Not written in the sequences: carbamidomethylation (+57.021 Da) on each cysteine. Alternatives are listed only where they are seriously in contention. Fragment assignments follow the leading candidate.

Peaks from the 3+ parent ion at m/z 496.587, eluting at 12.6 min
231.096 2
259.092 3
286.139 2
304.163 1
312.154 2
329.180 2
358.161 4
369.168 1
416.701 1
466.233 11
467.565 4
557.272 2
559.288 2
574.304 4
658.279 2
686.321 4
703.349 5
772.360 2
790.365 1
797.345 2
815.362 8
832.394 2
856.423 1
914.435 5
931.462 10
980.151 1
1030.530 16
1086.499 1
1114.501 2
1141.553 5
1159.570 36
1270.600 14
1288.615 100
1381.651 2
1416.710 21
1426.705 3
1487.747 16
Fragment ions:
m/z 304.16: y_2
m/z 574.30: y_4
m/z 703.35: y_5
m/z 832.39: y_6
m/z 416.70: y_6++
m/z 931.46: y_7
m/z 466.23: y_7++
m/z 1030.53: y_8
m/z 1159.57: y_9
m/z 1288.62: y_10
m/z 1416.71: y_11
m/z 329.18: b_3
m/z 686.32: y_5-NH3
m/z 815.36: y_6-NH3
m/z 1141.55: y_9-H2O
m/z 1270.60: y_10-H2O
m/z 312.15: b_3-NH3
m/z 1487.75: precursor
m/z 231.10: internal EE-CO
m/z 259.09: internal EE
m/z 358.16: internal EEV
Sequences that fit:
#1 AKEEVVEENRER, 99%
Mods: none; Formula: C60H102N20O24; Calculated monoisotopic mass: 1486.7376 Da; Matched intensity: 89%; Backbone bonds with an ion: 9 of 11; Protein match: Valine--tRNA ligase (valS, Q9A8N3); Observed mass: 1486.739 Da; Stretches of unproven order: N9-R10, E11-R12

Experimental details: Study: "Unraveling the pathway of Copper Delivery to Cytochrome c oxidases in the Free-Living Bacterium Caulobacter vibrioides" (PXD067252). The biological material was derived from Caulobacter vibrioides NA1000. Experimental condition: strain: NA1000; material: whole cells. Enzyme: trypsin. Tandem mass spectra were obtained on timsTOF Pro.